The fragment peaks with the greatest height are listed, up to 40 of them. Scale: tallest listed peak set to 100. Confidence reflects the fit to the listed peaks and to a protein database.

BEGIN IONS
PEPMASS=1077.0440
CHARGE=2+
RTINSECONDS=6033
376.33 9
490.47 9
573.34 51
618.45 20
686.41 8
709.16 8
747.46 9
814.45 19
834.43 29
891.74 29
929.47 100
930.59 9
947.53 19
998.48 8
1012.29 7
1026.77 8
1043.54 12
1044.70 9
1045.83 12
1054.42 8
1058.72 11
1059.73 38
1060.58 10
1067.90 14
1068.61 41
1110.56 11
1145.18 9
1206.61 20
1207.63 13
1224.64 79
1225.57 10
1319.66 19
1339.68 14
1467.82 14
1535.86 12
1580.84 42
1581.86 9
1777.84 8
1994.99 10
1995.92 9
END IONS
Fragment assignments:
* 376.33 = y_1 +K(+229.16)
* 490.47 = y_2 +N
* 618.45 = y_3 +Q
* 747.46 = y_4 +E
* 834.43 = y_5 +S
* 947.53 = y_6 +L
* 1110.56 = y_7 +Y
* 1224.64 = y_8 +N
* 1339.68 = y_9 +D
* 1467.82 = y_10 +Q
* 1580.84 = y_11 +L
* 573.34 = b_3 +(+229.16)-NND
* 686.41 = b_4 +L
* 814.45 = b_5 +Q
* 929.47 = b_6 +D
* 1043.54 = b_7 +N
* 1206.61 = b_8 +Y
* 1319.66 = b_9 +L
* 1535.86 = b_11 +SE
* 1777.84 = b_13 +QN
* 1067.90 = parent-H2O++
* 930.59 = b_6 iso1
* 1044.70 = b_7 iso1
* 1225.57 = y_8 iso1
* 1581.86 = y_11 iso1
Rank 1: (+229.16)-NNDLQDNYLSEQNK(+229.16) [high, 99%]
Calculated mass: 2152.0802 Da; Error: -3.1 ppm; From protein: Leucine zipper protein 1 (LUZP1, Q86V48); Location: 319-332; Order taken from the database: N1-D3

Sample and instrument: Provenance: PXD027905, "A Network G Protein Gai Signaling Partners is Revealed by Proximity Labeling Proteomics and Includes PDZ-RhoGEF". Sampled organism(s): Homo sapiens. The sample was digested using trypsin. Mass spectrometer: Orbitrap Fusion. Fragmentation method: CID. Fragment tolerance: 0.5 m/z.